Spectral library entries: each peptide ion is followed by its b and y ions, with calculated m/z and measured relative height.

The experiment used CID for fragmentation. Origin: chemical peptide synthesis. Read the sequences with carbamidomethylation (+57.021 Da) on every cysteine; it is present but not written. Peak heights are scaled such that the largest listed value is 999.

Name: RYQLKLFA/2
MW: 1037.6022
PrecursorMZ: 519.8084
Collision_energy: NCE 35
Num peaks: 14
237.123 450 y2
320.172 40 b2
345.208 50 b5 2+
350.207 140 y3
401.750 599 b6 2+
441.758 110 y7 2+
448.230 140 b3
475.285 999 b7 2+
478.302 70 y4
561.314 350 b4
591.386 10 y5
689.409 819 b5
802.493 739 b6
882.508 30 y7

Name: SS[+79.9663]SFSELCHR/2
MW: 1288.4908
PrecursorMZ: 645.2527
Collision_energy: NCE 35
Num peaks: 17
312.178 100 y2
342.070 20 b3
401.187 10 y6 2+
472.209 270 y3
474.721 999 y7 2+
518.237 30 y8 2+
558.197 290 b9 2+
576.170 10 b5
585.293 260 y4
601.737 20 y9 2+
705.213 10 b6
714.335 130 y5
801.367 210 y6
818.297 20 b7
948.436 569 y7
978.327 20 b8
1115.386 40 b9

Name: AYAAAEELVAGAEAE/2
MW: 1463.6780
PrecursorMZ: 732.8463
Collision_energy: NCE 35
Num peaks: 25
219.098 46 y2
235.108 35 b2
306.145 35 b3
348.140 93 y3
377.182 46 b4
419.177 70 y4
448.219 70 b5
476.199 267 y5
547.236 778 y6
577.262 221 b6
646.304 325 y7
706.304 255 b7
759.388 197 y8
819.388 302 b8
888.431 232 y9
918.457 999 b9
989.494 488 b10
1017.474 151 y10
1046.515 93 b11
1088.511 116 y11
1117.552 337 b12
1159.548 70 y12
1230.585 46 y13
1246.595 221 b13
1317.632 128 b14

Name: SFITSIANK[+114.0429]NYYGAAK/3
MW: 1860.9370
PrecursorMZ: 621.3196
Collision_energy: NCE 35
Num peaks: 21
235.108 90 b2
348.192 40 b3
449.239 20 b4
509.272 30 y5
514.762 20 y8 2+
536.271 20 b5
538.790 10 b9 2+
571.783 60 y9 2+
595.812 20 b10 2+
607.302 60 y10 2+
649.356 10 b6
663.844 40 y11 2+
672.335 20 y6
677.344 20 b11 2+
707.360 150 y12 2+
720.393 10 b7
757.884 569 y13 2+
786.378 30 y7
787.386 10 b13 2+
814.426 999 y14 2+
858.423 10 b15 2+

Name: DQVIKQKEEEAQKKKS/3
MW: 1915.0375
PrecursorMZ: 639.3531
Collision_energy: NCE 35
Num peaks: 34
234.145 115 y2
244.093 403 b2
343.161 250 b3
345.219 96 y6 2+
362.240 77 y3
409.740 38 y7 2+
456.245 115 b4
474.261 96 y8 2+
485.272 58 b8 2+
490.335 77 y4
538.783 58 y9 2+
549.793 96 b9 2+
584.340 115 b5
602.830 134 y10 2+
614.314 269 b10 2+
618.393 173 y5
649.833 38 b11 2+
666.859 115 y11 2+
689.430 173 y6
712.399 77 b6
713.862 134 b12 2+
730.907 538 y12 2+
777.910 480 b13 2+
787.449 960 y13 2+
818.473 115 y7
836.983 999 y14 2+
840.494 77 b7
841.957 960 b14 2+
906.005 58 b15 2+
947.516 77 y8
969.536 38 b8
1076.558 38 y9
1098.579 38 b9
1227.622 58 b10

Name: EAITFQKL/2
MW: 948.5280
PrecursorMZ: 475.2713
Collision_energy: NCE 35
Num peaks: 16
201.087 100 b2
260.197 370 y2
268.166 280 y4 2+
314.171 80 b3
318.689 60 y5 2+
375.231 170 y6 2+
388.255 480 y3
409.724 80 b7 2+
410.750 40 y7 2+
415.219 40 b4
535.324 749 y4
562.287 20 b5
636.372 999 y5
690.346 60 b6
749.456 150 y6
818.441 80 b7